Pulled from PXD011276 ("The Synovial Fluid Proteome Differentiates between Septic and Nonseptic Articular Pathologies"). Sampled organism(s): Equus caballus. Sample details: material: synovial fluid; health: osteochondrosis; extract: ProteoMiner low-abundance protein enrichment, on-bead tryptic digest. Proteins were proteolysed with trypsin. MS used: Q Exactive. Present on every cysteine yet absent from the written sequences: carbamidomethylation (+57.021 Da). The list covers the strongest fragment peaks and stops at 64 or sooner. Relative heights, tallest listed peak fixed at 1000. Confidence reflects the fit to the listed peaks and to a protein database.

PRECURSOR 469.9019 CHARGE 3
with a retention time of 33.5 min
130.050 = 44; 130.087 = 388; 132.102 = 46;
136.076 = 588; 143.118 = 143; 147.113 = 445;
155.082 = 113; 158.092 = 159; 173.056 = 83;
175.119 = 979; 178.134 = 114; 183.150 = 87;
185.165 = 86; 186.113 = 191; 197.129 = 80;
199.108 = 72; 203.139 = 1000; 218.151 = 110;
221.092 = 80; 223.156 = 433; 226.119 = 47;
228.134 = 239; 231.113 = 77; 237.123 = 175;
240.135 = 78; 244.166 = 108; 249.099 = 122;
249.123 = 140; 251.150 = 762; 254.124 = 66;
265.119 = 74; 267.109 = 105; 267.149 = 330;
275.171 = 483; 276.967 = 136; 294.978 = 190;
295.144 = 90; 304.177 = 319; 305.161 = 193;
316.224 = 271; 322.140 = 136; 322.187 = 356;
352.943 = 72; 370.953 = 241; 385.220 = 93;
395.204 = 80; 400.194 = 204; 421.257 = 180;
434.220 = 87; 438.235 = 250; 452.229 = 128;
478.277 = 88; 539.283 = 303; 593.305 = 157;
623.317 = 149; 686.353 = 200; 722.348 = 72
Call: HLAVGDEFTYGAK (almost certain)
Elemental formula: C64H94N16O20 | Calculated mass: 1406.6830 Da | Error: +0.6 ppm | Cleavages seen: 11 of 12 | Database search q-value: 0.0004 | Precursor neutral mass: 1406.684 Da | Cleavage: one end was not made by the enzyme | Order taken from the database: H1-L2
Fragment assignments:
y1-NH3+: 130.09
immonium Y: 136.08
y1+: 147.11
internal GD: 173.06
y2+: 218.15
internal YG: 221.09
a2+: 223.16
internal AVG: 228.13
internal FT-H2O: 231.11
internal TY-CO: 237.12
internal FT: 249.12
b2+: 251.15
internal TY: 265.12
y3+: 275.17
b3-H2O+: 304.18
internal TYG: 322.14
b3+: 322.19
b4+: 421.26
y4+: 438.24
b5+: 478.28
y5+: 539.28
b6+: 593.31
y6+: 686.35
b7+: 722.35